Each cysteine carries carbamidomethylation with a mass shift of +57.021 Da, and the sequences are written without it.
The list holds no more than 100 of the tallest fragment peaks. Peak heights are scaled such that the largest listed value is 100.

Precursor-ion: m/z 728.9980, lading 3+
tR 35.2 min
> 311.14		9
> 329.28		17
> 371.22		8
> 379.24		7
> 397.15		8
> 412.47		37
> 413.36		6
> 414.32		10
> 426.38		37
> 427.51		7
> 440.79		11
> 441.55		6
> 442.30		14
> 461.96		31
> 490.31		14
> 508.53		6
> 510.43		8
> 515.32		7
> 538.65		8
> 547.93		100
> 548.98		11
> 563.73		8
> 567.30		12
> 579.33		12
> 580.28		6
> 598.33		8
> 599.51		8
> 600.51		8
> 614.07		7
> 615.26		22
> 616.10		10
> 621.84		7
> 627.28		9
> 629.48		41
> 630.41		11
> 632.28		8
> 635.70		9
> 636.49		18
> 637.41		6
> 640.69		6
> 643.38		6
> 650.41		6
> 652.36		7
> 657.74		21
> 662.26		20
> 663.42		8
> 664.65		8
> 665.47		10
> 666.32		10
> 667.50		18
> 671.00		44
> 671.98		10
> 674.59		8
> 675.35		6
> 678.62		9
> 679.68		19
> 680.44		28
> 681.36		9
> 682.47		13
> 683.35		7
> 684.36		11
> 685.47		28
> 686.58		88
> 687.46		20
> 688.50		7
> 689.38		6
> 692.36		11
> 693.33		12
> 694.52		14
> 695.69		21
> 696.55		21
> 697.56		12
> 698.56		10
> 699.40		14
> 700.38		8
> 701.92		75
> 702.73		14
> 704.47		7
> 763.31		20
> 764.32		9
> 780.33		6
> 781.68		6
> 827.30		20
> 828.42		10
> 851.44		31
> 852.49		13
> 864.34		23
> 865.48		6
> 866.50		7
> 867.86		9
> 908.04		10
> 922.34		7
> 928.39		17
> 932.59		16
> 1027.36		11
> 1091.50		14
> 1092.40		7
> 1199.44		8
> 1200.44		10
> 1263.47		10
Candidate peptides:
  VDRPVFHAGDYTTM[Oxidation]QEM[Oxidation]R: 98%
Modifications: oxidation on M14 and oxidation on M17 | Elemental formula: C92H141N27O31S2 | Matched intensity: 31% | Bond coverage: 11 of 17 | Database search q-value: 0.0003 | Observed mass: 2183.972 Da
Labelled peaks: b10(2+) = 547.93, b12-18(2+) or b17(3+) = 671.00, b11(2+) = 629.48, b7(2+) = 426.38, b8(2+) = 461.96, b7 = 851.44, y6 = 827.30, y7 = 928.39, b16(2+) = 932.59, b9(2+) = 490.31, y8 = 1091.50, b7 13C = 852.49, b5 = 567.30, y4 = 579.33, y10 = 1263.47, y6 13C = 828.42, y15(2+) = 908.04, b15(2+) = 867.86, b3 = 371.22, y10(2+) = 632.28, y8 13C = 1092.40, b8 = 922.34

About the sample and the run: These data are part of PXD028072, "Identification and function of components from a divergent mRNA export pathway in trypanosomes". The sample was obtained from Trypanosoma cruzi Dm28c. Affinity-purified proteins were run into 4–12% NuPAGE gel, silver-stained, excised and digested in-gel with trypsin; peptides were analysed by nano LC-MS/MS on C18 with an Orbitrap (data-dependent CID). Sample details: strain: Dm28c; treatment: pull-down bait TcSub2. Proteolysis was carried out with trypsin. Instrument used: LTQ Orbitrap XL ETD. Fragments were measured at unit resolution, so match them within 0.5 m/z.